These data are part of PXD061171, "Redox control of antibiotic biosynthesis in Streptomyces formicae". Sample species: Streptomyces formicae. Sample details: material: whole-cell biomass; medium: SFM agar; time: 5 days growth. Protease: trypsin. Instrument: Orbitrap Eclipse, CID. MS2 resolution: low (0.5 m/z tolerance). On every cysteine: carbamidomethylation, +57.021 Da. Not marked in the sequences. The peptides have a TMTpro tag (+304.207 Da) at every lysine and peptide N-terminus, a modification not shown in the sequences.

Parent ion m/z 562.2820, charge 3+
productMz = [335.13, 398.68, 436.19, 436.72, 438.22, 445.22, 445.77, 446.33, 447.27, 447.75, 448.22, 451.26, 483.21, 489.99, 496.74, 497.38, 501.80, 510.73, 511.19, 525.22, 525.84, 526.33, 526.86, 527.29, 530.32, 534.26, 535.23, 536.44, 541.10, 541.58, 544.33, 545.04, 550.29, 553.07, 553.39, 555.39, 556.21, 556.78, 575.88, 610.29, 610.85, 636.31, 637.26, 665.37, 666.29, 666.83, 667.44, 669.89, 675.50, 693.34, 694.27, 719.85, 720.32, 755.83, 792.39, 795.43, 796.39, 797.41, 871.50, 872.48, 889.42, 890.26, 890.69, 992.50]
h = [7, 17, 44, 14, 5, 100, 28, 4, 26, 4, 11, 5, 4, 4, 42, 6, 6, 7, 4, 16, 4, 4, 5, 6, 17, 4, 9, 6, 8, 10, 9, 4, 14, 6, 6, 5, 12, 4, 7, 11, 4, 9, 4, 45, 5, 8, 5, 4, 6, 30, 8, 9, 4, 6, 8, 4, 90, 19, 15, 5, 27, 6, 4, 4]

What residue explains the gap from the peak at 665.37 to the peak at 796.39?
That is a gap of 131.02, so it matches methionine (M) (residue mass 131.04).

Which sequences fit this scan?
- GSSEMPVGTSICR 99%

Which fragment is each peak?
335.13 -> y2; 398.68 -> b5 2+; 436.19 -> y8-H2O 2+; 445.22 -> y8 2+; 447.27 -> b6 2+; 448.22 -> y3; 496.74 -> b7 2+; 510.73 -> y9 2+; 525.22 -> b8 2+; 535.23 -> y4; 636.31 -> y5; 637.26 -> y5 M+1; 665.37 -> b4; 666.29 -> b4 M+1; 666.83 -> b11-H2O 2+; 693.34 -> y6; 694.27 -> y6 M+1; 755.83 -> b12 2+; 792.39 -> y7; 796.39 -> b5; 797.41 -> b5 M+1; 889.42 -> y8; 890.26 -> y8 M+1; 992.50 -> b7

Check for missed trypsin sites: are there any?
Missed sites: 0.

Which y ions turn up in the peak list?
y2, y3, y4, y5, y6, y7, y8 and y9.